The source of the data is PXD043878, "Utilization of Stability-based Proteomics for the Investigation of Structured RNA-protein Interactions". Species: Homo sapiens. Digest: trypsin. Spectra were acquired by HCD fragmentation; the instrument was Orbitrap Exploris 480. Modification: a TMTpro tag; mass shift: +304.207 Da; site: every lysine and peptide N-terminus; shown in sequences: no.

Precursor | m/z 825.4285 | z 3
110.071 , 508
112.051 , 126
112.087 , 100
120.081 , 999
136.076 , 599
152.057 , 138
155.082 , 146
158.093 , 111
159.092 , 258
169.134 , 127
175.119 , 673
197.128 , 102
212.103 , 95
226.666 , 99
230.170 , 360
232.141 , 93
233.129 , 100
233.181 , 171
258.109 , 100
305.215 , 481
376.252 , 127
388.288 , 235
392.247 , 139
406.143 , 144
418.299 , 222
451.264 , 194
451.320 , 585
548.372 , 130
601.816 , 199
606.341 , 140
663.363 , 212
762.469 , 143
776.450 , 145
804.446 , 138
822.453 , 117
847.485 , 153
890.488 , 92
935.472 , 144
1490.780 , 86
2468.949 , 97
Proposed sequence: SVN(+0.98)GLAFYDWDNTELIRR (highly likely, 85%)
Mods: deamidation on N3 | Formula: C105[13C]7H169N27[15N]2O34 | Calculated monoisotopic mass: 2473.2562 Da | Mass error: +3.0 ppm | Bonds covered: 8 of 17 | Protein match: Coatomer subunit beta' (COPB2, P35606) | Location: 443-460 | Organism: Homo sapiens
Annotated peaks: 175.119 y1 | 451.264 y7++ | 601.816 y9++ | 392.247 b1 | 606.341 b3 | 663.363 b4 | 776.450 b5 | 847.485 b6 | 158.093 y1-NH3 | 112.087 Imm-R-NH3 | 120.081 Imm-F | 136.076 Imm-Y | 159.092 Imm-W | 305.215 cleaved tag